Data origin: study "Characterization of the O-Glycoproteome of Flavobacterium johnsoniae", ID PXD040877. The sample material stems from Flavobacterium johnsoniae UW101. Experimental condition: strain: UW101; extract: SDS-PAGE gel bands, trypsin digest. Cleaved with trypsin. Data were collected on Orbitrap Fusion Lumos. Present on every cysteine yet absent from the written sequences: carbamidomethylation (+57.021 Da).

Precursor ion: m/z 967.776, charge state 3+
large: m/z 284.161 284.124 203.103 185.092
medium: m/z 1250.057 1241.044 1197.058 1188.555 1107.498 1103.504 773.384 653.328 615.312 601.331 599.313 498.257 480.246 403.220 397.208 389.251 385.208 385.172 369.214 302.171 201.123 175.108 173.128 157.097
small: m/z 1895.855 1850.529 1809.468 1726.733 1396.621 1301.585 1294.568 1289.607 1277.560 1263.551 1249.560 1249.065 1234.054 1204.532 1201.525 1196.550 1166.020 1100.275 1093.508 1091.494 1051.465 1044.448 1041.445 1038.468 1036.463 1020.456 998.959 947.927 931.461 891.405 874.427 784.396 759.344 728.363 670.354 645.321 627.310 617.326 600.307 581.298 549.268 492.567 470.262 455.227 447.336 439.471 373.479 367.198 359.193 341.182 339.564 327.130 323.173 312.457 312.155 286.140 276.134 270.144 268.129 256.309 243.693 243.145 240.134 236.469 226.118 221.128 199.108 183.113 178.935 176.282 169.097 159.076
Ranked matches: {"TTVTPADLTFQNTDTGEAFNCP(ox)DNKK": 0.40}
Matched peaks: 175.108: a2+, 185.092: b2-H2O+, 203.103: b2+, 270.144: int. TPA, 284.124: int. PAD, 284.161: b3-H2O+, 302.171: b3+, 369.214: int. VTPA, 385.172: int. TPAD, 385.208: b4-H2O+, 389.251: y3+, 397.208: int. PADL, 403.220: b4+, 498.257: int. PADLT, 599.313: y5-H2O+, 617.326: y5+, 645.321: int. PADLTF, 759.344: y6-H2O+, 891.405: y7+, 1020.456: y8-H2O+, 1038.468: y8+, 1091.494: y9-H2O+, 1166.020: y20++, 1201.525: y21++, 1241.044: y22-H2O++, 1250.057: y22++, 1277.560: y11-H2O+, 1396.621: y12+, 1726.733: y15+